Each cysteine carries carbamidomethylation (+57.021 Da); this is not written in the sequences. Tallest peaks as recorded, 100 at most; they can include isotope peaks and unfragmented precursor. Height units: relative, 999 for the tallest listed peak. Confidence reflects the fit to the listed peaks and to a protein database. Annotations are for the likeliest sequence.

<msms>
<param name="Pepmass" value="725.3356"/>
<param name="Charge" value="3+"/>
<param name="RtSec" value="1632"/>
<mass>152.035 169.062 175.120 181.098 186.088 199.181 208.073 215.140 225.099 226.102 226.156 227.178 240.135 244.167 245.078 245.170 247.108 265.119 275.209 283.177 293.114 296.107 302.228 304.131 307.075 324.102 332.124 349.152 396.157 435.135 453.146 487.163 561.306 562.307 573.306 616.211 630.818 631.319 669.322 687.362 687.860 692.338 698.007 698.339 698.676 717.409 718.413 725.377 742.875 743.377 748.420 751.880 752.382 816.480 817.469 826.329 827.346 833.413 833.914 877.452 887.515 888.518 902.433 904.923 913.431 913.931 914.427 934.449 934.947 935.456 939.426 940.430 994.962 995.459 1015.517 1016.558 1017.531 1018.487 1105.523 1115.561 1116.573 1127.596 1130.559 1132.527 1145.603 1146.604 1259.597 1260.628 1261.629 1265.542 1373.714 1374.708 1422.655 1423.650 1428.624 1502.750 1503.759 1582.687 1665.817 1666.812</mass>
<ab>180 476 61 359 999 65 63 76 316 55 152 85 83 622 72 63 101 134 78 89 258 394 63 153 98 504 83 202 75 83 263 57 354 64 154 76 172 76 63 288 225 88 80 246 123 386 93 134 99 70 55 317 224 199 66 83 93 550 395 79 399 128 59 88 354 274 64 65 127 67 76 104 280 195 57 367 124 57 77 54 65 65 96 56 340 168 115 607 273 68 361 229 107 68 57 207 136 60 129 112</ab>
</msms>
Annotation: 169.06 b2-NH3, 186.09 b2, 226.16 y2-H2O, 244.17 y2, 245.08 DE internal, 245.17 y2 13C, 265.12 YE-CO internal, 293.11 YE internal, 296.11 YC-CO internal, 324.10 YC internal, 332.12 b3-NH3, 349.15 b3, 435.14 CYE-H2O internal, 453.15 CYE internal, 487.16 YCY internal, 561.31 y5, 562.31 y5 13C, 573.31 y10(2+), 616.21 YCYE internal, 630.82 y11(2+), 631.32 y11(2+) 13C, 687.36 y12(2+), 687.86 y12(2+) 13C, 717.41 y6, 718.41 y6 13C, 742.88 y13-H2O(2+), 743.38 y13-H2O(2+) 13C, 751.88 y13(2+), 752.38 y13(2+) 13C, 816.48 y7, 833.41 y14(2+), 833.91 y14(2+) 13C, 887.52 y8, 888.52 y8 13C, 904.92 y15-NH3(2+), 913.43 y15(2+), 913.93 y15(2+) 13C, 914.43 y15(2+) 13C2, 994.96 y16(2+), 995.46 y16(2+) 13C, 1016.56 y9, 1127.60 y10-H2O, 1145.60 y10, 1146.60 y10 13C, 1260.63 y11, 1261.63 y11 13C, 1373.71 y12, 1374.71 y12 13C, 1502.75 y13, 1503.76 y13 13C, 1665.82 y14, 1666.81 y14 13C
Top hit: GQYCYELDEEAVRPGYPK
Reliability: 0.99
Close rivals: none
PTMs: only the fixed ones; Calculated mass: 2172.9786 Da; Precursor mass error: +2.9 ppm; Matched intensity: 73%; Cleavages seen: 13 of 17; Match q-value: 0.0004; Neutral mass: 2172.985 Da

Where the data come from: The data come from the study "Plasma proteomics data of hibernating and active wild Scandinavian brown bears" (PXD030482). In terms of species, the sample is from Ursus arctos arctos. Conditions of this sample: material: blood plasma (EDTA); extract: 50K MWCO filter permeate. The sample was digested using trypsin. Acquired on Q Exactive HF with HCD.